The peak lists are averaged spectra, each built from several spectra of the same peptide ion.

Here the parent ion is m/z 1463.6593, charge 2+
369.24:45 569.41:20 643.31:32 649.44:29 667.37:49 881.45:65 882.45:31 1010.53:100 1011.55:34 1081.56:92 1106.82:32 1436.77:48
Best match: IEDAVDSATSWLDSNQLAEVDEFEDK
Conf.: low, 60%
Competing matches: -
Peaks accounted for: 667.37 = y5, 881.45 = y7, 1010.53 = y8, 1081.56 = y9, 1436.77 = y12, 643.31 = b6, 649.44 = y5-H2O, 882.45 = y7 M+1, 1011.55 = y8 M+1

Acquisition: Species of origin: Zea mays. The experiment used HCD for fragmentation. Expect fragment mass errors of up to 0.5 m/z.